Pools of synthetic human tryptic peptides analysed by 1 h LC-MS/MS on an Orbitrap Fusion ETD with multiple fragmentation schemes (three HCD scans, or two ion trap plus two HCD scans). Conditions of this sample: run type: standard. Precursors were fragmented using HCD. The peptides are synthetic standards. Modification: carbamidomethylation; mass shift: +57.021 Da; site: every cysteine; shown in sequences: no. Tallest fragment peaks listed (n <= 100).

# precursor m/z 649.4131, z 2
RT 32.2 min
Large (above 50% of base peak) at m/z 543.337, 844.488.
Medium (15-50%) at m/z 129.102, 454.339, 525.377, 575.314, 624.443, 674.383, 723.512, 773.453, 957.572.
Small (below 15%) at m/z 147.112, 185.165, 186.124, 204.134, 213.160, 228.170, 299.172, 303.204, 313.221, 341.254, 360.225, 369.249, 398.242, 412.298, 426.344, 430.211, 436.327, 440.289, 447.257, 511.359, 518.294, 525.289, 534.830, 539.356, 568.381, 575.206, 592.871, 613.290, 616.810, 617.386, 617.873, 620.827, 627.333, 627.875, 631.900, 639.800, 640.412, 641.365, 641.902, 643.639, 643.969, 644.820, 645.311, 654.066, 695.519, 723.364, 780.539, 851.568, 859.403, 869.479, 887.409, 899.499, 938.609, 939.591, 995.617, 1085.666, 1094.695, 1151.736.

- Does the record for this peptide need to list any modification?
  No, none to report.

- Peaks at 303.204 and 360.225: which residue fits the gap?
  The peaks are 57.021 apart, matching glycine (G) with residue mass 57.021.

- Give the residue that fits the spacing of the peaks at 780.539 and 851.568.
  The gap comes to 71.029. The residue that fits is alanine (A), residue mass 71.037.

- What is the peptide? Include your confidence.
  LVKIAVVGASGVGK (prob. 0.99)

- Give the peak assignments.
  y1-H2O at 129.102, y1 at 147.112, a2 at 185.165, y2-H2O at 186.124, y2 at 204.134, b2 at 213.160, internal VK at 228.170, y3 at 303.204, internal KIA at 313.221, b3 at 341.254, y4 at 360.225, a4 at 426.344, b4-H2O at 436.327, y5 at 447.257, b4 at 454.339, y6 at 518.294, b5 at 525.377, y12-NH3^2 at 534.830, y12^2 at 543.337, y7 at 575.314, y13^2 at 592.871, b6 at 624.443, p-H2O^2 at 640.412, y8 at 674.383, a7 at 695.519, b7 at 723.512, y9 at 773.453, b8 at 780.539, y10 at 844.488, b9 at 851.568, b10 at 938.609, y11 at 957.572, b11 at 995.617, y12 at 1085.666, b12 at 1094.695

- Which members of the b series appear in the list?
  b2, b3, b4, b5, b6, b7, b8, b9, b10, b11 and b12.

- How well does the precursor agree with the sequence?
  Taking 649.4137 as the calculated m/z, the error equals -1.0 ppm.

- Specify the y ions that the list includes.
  y1, y2, y3, y4, y5, y6, y7, y8, y9, y10, y11, y12 and y13.

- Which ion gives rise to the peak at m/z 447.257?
  The peak at m/z 447.257 is the ion y5, which here means the last 5 residues (SGVGK), charge 1+.